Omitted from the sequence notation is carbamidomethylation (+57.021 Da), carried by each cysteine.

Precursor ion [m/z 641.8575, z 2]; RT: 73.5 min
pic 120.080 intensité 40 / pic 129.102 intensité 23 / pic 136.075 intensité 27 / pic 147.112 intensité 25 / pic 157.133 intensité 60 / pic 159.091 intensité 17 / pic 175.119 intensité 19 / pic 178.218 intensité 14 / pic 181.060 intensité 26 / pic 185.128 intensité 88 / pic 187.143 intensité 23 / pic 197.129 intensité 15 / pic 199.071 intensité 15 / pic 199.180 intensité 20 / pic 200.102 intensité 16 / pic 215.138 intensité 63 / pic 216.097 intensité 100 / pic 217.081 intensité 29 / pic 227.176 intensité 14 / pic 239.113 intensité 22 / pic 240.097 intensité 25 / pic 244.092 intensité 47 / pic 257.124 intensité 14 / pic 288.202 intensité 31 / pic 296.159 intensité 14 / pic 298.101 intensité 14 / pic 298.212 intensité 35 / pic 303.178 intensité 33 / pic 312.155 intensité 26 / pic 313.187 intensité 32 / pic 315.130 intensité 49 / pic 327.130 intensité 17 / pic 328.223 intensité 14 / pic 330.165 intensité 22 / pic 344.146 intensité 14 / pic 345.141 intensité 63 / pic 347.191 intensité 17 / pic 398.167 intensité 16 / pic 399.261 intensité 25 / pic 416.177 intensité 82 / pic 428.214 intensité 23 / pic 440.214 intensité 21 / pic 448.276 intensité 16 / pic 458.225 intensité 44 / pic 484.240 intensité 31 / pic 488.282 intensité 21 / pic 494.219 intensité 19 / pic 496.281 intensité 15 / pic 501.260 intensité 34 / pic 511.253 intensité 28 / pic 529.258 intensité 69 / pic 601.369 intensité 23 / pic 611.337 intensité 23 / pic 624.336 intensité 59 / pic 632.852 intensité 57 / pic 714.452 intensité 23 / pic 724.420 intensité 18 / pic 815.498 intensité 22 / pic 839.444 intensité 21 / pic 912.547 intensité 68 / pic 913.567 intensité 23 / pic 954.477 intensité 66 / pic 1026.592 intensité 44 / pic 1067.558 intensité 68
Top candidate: QQNPTLLAELR (confidence 99%)
Calculated mass: 1281.7041 Da; Share of listed intensity explained: 18%; Bond coverage: 8 of 10; Precursor neutral mass: 1281.700 Da
Ion assignments: 175.119 [y1]; 288.202 [y2]; 488.282 [y4]; 601.369 [y5]; 714.452 [y6]; 815.498 [y7]; 912.547 [y8]; 1026.592 [y9]; 257.124 [b2]; 239.113 [b2-H2O]; 240.097 [b2-NH3]; 632.852 [precursor-H2O^2+]

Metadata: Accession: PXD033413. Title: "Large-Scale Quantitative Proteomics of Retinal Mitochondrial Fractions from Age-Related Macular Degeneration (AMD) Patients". The sample was taken from Homo sapiens. Sample conditions: material: retinal pigment epithelium, organelle-enriched fraction; clinical group: early AMD (Minnesota Grading System stage 2). The digest was prepared with trypsin. Instrument of acquisition: Orbitrap Fusion Lumos.